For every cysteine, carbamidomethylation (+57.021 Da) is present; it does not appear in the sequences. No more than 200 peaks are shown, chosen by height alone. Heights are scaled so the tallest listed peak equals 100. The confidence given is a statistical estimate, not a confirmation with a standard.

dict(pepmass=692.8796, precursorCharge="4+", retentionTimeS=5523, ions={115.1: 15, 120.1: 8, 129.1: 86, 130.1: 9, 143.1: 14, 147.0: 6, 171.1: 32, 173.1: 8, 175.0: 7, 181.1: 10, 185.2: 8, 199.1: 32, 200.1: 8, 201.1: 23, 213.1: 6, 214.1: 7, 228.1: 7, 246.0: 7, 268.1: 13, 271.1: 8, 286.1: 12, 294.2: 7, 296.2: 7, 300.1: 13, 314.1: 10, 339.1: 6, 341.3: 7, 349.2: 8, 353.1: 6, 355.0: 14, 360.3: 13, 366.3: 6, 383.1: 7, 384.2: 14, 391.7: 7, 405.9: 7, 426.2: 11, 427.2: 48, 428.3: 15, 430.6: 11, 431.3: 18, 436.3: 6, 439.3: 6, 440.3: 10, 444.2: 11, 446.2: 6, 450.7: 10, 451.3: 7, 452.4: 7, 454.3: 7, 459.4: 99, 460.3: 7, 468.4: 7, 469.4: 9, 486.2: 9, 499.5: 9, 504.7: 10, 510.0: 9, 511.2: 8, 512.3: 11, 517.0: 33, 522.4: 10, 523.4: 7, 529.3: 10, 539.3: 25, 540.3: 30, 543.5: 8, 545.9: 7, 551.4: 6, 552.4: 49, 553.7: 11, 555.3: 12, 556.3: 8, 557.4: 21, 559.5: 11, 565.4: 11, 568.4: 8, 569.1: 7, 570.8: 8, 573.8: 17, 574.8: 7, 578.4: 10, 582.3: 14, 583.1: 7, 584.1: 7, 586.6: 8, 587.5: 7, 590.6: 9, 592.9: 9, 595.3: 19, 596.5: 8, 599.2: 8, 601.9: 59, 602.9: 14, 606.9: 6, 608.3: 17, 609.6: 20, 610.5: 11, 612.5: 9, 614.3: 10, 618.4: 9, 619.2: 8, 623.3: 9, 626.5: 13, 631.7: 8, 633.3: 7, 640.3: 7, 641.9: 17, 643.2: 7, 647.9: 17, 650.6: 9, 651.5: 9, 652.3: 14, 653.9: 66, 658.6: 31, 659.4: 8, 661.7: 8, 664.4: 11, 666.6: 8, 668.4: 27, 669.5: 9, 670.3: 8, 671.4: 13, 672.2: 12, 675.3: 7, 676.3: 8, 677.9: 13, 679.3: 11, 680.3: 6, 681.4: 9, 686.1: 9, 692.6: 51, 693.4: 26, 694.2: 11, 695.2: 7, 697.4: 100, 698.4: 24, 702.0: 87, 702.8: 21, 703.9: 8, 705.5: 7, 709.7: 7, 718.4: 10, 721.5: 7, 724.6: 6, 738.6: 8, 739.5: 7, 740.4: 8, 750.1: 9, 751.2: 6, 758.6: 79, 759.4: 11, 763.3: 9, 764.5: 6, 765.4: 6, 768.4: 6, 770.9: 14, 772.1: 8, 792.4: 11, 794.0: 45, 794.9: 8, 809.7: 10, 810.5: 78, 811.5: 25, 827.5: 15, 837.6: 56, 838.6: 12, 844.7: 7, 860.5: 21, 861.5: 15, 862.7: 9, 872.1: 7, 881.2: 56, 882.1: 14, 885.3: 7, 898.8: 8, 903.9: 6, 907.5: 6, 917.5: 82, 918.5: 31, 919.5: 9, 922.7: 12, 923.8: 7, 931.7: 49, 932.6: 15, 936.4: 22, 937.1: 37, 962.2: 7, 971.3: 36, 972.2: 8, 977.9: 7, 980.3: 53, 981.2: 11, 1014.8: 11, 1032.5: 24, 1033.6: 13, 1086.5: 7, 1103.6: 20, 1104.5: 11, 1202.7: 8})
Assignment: AAKPTLDLPTSSALSIVAN[+0.9840]GPANFAGRK [secure]
Mods: deamidation on N19
Monoisotopic mass: 2767.4868 Da
Error: +0.9 ppm
Intensity explained: 45%
Cleavages seen: 23 of 27
From protein: Catalase (HKX05_19820, A0A7Y7QYC4)
Location: 544-571
Observed mass: 2767.489 Da
Stretches of unproven order: P4-T5, A22-N23, G26-R27
Peak identities:
115.1 → a2
120.1 → immonium F
129.1 → y1-H2O
143.1 → b2
147.0 → y1
271.1 → b3
360.3 → y3
431.3 → y4
451.3 → b5-H2O
459.4 → y9(2+)
469.4 → b5
517.0 → y10(2+)
552.4 → y11(2+)
578.4 → y5
582.3 → b6
583.1 → b6 isotope
601.9 → y12(2+)
653.9 → y20(3+)
658.6 → y13(2+)
697.4 → b7
698.4 → b7 isotope
702.0 → y14(2+)
758.6 → y15(2+)
763.3 → y7
794.0 → y16(2+)
810.5 → b8
811.5 → b8 isotope
837.6 → y17(2+)
860.5 → y8
861.5 → y8 isotope
881.2 → y18(2+)
907.5 → b9
917.5 → y9
918.5 → y9 isotope
931.7 → y19(2+)
980.3 → y20(2+)
1032.5 → y10
1033.6 → y10 isotope
1103.6 → y11
1104.5 → y11 isotope
1202.7 → y12

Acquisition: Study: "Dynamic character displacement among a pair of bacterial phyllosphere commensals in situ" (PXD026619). The study's record names Rhizobium sp. Leaf68 and Sphingomonas sp. Leaf257. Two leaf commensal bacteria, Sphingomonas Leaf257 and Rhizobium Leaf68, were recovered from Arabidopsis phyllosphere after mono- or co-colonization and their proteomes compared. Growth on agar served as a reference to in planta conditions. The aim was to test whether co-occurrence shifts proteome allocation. Protease for the digest: trypsin. The measurements used Orbitrap Fusion as the mass spectrometer and HCD for fragmentation. Fragment masses are of low resolution, good to about 0.5 m/z.